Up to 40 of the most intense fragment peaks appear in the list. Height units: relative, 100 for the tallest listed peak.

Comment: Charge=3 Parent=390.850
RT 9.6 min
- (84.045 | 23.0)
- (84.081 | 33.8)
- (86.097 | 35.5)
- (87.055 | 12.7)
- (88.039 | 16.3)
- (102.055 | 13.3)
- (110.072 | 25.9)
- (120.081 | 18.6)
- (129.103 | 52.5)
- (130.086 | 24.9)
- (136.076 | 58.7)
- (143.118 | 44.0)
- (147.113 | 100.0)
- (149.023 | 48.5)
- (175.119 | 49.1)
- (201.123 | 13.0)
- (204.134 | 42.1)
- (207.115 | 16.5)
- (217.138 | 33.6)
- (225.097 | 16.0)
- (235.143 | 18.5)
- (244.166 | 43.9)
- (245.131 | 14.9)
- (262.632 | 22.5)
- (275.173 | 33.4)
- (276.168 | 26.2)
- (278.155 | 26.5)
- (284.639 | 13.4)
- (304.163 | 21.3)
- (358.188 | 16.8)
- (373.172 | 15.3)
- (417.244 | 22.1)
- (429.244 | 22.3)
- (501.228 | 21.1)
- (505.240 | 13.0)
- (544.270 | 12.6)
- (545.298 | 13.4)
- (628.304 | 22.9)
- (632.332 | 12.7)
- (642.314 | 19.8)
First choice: SSHLDSDANPK, 0.85
Formula: C47H75N15O20
Matched intensity: 35%
Backbone bonds with an ion: 4 of 10
Peptide ends: one end was not made by the enzyme
Order not fixed by the main ion series: S1-S6, A8-N9
Interpreted peaks: 147.113 is y_1+, 244.166 is y_2+, 429.244 is y_4+, 544.270 is y_5+, 129.103 is y_1-H2O+, 130.086 is y_1-NH3+, 84.081 is imm K-NH3, 86.097 is imm L/I, 87.055 is imm N, 88.039 is imm D, 110.072 is imm H

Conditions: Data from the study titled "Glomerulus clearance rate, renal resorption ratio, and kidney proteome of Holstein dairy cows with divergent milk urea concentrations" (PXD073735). The sample was obtained from Bos taurus. Recorded for this sample: strain: German Holstein; material: kidney cortex and medulla; medium: total mixed ration, 15% crude protein. Enzymatic digestion was performed using trypsin. What were the spectra measured on? Q Exactive HF.